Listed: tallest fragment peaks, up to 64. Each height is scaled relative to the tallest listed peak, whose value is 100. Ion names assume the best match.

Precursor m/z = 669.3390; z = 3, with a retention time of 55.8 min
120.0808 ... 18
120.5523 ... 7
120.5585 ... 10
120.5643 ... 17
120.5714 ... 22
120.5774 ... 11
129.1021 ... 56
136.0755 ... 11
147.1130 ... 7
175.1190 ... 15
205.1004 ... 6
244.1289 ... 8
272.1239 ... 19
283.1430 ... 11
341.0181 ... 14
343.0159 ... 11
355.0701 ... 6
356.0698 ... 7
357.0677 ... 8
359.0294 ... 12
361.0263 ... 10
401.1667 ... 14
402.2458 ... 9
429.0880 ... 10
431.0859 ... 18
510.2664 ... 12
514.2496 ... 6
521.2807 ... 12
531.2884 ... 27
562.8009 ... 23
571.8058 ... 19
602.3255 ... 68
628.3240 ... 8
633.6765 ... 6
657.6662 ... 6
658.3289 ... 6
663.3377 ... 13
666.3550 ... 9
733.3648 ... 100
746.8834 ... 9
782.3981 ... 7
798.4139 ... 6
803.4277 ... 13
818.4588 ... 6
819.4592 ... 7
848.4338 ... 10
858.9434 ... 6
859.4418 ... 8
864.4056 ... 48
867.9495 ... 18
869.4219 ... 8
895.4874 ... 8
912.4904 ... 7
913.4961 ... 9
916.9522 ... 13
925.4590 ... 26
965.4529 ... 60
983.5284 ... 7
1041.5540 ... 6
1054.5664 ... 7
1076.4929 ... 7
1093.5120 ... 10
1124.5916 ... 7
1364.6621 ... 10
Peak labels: 175.12 y1+ +R; 402.25 y3+ +NI; 531.29 y4+ +E; 602.33 y5+ +A; 733.36 y6+ +M; 864.41 y7+ +M; 965.45 y8+ +T; 1093.51 y9+ +Q; 1364.66 y12+ +GTL; 746.88 y13++ +K; 803.43 y14++ +L; 867.95 y15++ +E; 925.46 y16++ +D; 272.12 b2+ +[Carbamidomethyl]-VD; 401.17 b3+ +E; 514.25 b4+ +L; 913.50 b8+; 1041.55 b9+ +Q; 521.28 b9++; 571.81 b10++ +T; 1076.49 y9-NH3+; 858.94 y15-H2O++; 916.95 y16-NH3++; 782.40 b7-H2O+; 895.49 b8-H2O+; 1124.59 b10-H2O+; 562.80 b10-H2O++; 628.32 b11-H2O++; 129.10 a1+; 244.13 a2+; 663.34 parent-H2O+++; 859.44 y15-H2O++ M+1
Likeliest peptide: [Carbamidomethyl]-VDELKGTLQTMMAENIR (60%); alternatively VD[Carbamidomethyl]ELKGTLQTMMAENIR (15%); alternatively other (25%)
The fragments leave the site open.
Measured neutral mass: 2004.995 Da

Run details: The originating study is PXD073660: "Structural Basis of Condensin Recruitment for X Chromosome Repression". Species sampled: Caenorhabditis elegans. Recombinant proteins cross-linked with 0.5 mM BS3, cross-linked bands excised from SDS-PAGE, in-gel trypsin digest; Vanquish Neo with 50 cm µPAC Neo column, 60 min gradient; Orbitrap Ascend DDA, stepped HCD. Sample details: treatment: BS3 cross-linking; dose: 0.5 mM BS3; extract: in-gel trypsin digest of cross-linked bands. Peptides were generated by digestion with trypsin. The measurements were made on Orbitrap Ascend.